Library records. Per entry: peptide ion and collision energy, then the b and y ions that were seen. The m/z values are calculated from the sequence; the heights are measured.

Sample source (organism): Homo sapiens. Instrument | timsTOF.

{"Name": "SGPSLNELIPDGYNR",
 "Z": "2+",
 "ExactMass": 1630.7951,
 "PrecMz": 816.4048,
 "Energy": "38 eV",
 "peakList": {"329.146": [19, "b4"], "442.230": [17, "b5"], "452.225": [9, "y3"], "509.247": [16, "y4"], "556.273": [9, "b6"], "624.274": [12, "y5"], "685.315": [16, "b7"], "721.326": [100, "y6"], "798.399": [12, "b8"], "834.410": [16, "y7"], "911.483": [10, "b9"], "947.495": [15, "y8"], "1008.536": [9, "b10"], "1076.537": [13, "y9"], "1190.580": [20, "y10"]}}

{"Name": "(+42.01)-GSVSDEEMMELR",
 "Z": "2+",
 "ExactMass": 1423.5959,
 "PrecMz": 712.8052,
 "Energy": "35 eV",
 "peakList": {"286.140": [52, "b3"], "288.203": [82, "y2"], "373.172": [17, "b4"], "417.246": [44, "y3"], "488.199": [69, "b5"], "548.286": [68, "y4"], "617.241": [43, "b6"], "679.327": [65, "y5"], "746.284": [46, "b7"], "808.369": [74, "y6"], "877.324": [27, "b8"], "937.412": [90, "y7"], "1052.439": [31, "y8"], "1137.407": [55, "b10"], "1139.471": [100, "y9"], "1238.539": [25, "y10"]}}

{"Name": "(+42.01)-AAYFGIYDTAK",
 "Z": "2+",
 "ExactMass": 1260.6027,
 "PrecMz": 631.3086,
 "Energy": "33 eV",
 "peakList": {"495.224": [99, "b4"], "597.288": [100, "y5"], "767.393": [61, "y7"], "914.462": [44, "y8"], "943.420": [72, "b8"], "1077.525": [72, "y9"], "1148.562": [74, "y10"]}}